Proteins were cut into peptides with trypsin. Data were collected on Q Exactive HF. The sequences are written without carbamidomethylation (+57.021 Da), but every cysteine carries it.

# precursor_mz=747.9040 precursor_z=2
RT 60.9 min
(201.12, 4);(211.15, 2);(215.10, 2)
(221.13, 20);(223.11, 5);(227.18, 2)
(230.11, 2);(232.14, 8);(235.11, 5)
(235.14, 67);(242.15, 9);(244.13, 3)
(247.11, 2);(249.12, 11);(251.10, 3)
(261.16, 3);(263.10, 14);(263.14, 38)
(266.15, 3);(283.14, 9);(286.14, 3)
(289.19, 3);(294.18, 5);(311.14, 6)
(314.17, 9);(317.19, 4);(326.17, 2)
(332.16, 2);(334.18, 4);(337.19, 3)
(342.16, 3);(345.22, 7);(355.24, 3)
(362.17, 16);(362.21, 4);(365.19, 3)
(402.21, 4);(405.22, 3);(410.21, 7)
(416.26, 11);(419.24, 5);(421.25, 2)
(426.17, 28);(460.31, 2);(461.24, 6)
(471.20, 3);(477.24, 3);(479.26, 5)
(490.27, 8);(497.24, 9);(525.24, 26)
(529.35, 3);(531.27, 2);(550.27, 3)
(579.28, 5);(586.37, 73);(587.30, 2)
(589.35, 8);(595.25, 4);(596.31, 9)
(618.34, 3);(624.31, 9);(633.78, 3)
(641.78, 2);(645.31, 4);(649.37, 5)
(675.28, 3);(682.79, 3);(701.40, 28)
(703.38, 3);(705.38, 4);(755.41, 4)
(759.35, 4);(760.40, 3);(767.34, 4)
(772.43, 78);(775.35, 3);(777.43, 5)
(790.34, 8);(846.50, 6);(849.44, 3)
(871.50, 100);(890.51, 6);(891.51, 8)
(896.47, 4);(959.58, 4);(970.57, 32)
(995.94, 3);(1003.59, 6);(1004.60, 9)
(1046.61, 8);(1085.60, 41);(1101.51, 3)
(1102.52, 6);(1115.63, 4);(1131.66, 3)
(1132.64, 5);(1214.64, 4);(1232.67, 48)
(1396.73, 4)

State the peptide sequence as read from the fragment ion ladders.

A neutral mass of 1493.793 Da follows from the precursor at m/z 747.9040 with charge 2+.

Beginning at water plus a proton (19.018), read the y ions from the C-terminus:
y2 232.14: +213.12 = a gap that could be G + R, or N + V
y3 345.22: +113.08 = L/I
y4 416.26: +71.04 = A
y5 529.35: +113.09 = L/I
y6 586.37: +57.02 = G
y7 701.40: +115.03 = D
y8 772.43: +71.03 = A
y9 871.50: +99.07 = V
y10 970.57: +99.07 = V
y11 1085.60: +115.03 = D
y12 1232.67: +147.07 = F
Between the last y ion and the whole peptide (MH+): 262.13 = a gap that could be V + Y

The b series is read from the N-terminus and starts from a proton (1.007):
b2 263.14: +262.13 = a gap that could be V + Y
b3 410.21: +147.07 = F
b4 525.24: +115.03 = D
b5 624.31: +99.07 = V

What the steps support is <gap 262.13>FDVVADGLAL<gap 213.12>; they leave the rest open. Any L could be I.

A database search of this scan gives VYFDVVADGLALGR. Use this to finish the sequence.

VY accounts for the 262.13 gap (calc. 262.132).
GR accounts for the 213.12 gap (calc. 213.123).
The whole peptide comes to 1493.788 Da, against 1493.793 measured.

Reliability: 0.99
Fragment assignments:
| m/z | ion |
|---|---|
| 871.50 | y_9 |
| 772.43 | y_8 |
| 586.37 | y_6 |
| 235.14 | a_2 |
| 1232.67 | y_12 |
| 1085.60 | y_11 |
| 263.14 | b_2 |
| 970.57 | y_10 |
| 701.40 | y_7 |
| 426.17 | internal YFD |
| 525.24 | b_4 |
| 362.17 | internal FDV |
| 263.10 | internal FD |
| 416.26 | y_4 |
| 283.14 | internal YF-CO |
| 497.24 | a_4 |
| 314.17 | internal DVV |
| 242.15 | internal GLA |
| 596.31 | a_5 |
| 624.31 | b_5 |
| 232.14 | y_2 |
| 345.22 | y_3 |
| 410.21 | b_3 |
| 461.24 | internal FDVV |
| 311.14 | internal YF |
| 235.11 | internal FD-CO |
| 755.41 | y_8-NH3 |
| 529.35 | y_5 |
| 355.24 | internal GLAL |
| 286.14 | internal VAD |
| 215.10 | internal DV |